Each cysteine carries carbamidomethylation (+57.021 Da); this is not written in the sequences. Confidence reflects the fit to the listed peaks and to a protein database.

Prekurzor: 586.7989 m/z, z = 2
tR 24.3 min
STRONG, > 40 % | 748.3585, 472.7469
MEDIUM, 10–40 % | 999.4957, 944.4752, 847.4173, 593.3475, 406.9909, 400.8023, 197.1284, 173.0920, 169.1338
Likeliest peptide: DLPVGATTQDR
Certainty: strong
PTMs: none; Calculated mass: 1171.5833 Da; Share of listed intensity explained: 78%; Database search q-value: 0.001; Protein: NADH-quinone oxidoreductase subunit E (nuoE, A0A0D8FWK8); Species: Ferrimicrobium acidiphilum; Order not fixed by the main ion series: D1-L2, G5-R11
Matched peaks: 169.13 is int PV-CO | 173.09 is int AT | 197.13 is int PV | 472.75 is y9^2 | 748.36 is y7 | 847.42 is y8 | 944.48 is y9

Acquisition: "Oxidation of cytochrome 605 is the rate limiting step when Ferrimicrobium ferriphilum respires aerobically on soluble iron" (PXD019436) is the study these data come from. Species of origin: Ferrimicrobium acidiphilum DSM 19497. The sample was digested using trypsin. Data were collected with HCD fragmentation on Orbitrap Fusion.